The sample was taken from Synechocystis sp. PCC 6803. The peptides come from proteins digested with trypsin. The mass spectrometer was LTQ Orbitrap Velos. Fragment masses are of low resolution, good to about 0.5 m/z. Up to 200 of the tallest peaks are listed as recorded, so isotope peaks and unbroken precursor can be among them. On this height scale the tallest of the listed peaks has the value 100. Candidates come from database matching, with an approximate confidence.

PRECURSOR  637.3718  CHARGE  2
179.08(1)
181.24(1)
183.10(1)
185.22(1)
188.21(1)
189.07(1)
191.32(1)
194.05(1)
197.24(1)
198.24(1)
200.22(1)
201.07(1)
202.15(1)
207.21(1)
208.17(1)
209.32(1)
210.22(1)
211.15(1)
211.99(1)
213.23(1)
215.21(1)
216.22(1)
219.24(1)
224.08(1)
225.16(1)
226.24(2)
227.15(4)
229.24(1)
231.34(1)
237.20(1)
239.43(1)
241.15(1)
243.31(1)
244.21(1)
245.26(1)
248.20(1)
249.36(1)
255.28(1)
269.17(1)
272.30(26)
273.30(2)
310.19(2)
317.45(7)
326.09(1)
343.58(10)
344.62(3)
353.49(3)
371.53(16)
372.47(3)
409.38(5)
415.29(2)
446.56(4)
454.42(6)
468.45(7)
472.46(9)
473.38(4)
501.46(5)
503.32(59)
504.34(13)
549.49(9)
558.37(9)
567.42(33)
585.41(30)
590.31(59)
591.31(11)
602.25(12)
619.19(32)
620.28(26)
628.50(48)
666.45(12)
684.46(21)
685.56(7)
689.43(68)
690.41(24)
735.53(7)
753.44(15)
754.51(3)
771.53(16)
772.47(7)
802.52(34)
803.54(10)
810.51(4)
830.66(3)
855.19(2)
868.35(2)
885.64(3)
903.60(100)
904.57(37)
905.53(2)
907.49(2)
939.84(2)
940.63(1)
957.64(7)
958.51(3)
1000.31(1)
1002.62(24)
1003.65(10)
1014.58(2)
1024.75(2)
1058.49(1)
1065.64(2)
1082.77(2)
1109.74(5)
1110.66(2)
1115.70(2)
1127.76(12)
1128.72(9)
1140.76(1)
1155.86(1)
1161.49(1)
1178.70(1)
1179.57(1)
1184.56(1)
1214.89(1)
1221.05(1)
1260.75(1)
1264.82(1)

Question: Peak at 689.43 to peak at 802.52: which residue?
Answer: Gap: 113.09 | Match: leucine or isoleucine (L/I) | Residue mass: 113.08

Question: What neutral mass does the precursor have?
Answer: 1272.729 Da, i.e. (m/z − 1.00728) × 2.

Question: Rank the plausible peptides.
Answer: TGLVTLVSGEGLK - 99%

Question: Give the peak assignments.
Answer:
| m/z | ion |
|---|---|
| 317.45 | y3+ |
| 503.32 | y5+ |
| 590.31 | y6+ |
| 689.43 | y7+ |
| 802.52 | y8+ |
| 903.60 | y9+ |
| 1002.62 | y10+ |
| 1115.70 | y11+ |
| 558.37 | y11++ |
| 272.30 | b3+ |
| 472.46 | b5+ |
| 585.41 | b6+ |
| 684.46 | b7+ |
| 771.53 | b8+ |
| 957.64 | b10+ |
| 1014.58 | b11+ |
| 1127.76 | b12+ |
| 885.64 | y9-H2O+ |
| 549.49 | y11-H2O++ |
| 454.42 | b5-H2O+ |
| 567.42 | b6-H2O+ |
| 666.45 | b7-H2O+ |
| 753.44 | b8-H2O+ |
| 810.51 | b9-H2O+ |
| 1109.74 | b12-H2O+ |
| 628.50 | parent-H2O++ |
| 504.34 | y5+ isotope |
| 591.31 | y6+ isotope |
| 685.56 | b7+ isotope |
| 690.41 | y7+ isotope |
| 772.47 | b8+ isotope |
| 803.54 | y8+ isotope |
| 904.57 | y9+ isotope |
| 958.51 | b10+ isotope |
| 1003.65 | y10+ isotope |
| 1110.66 | b12-H2O+ isotope |
| 1128.72 | b12+ isotope |

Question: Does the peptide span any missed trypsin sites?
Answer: None were missed.

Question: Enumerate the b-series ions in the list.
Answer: b3, b5, b6, b7, b8, b10, b11 and b12.

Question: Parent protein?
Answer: NAD(P)H-quinone oxidoreductase chain 5 (ndhF, Q55429), residues 641 to 653.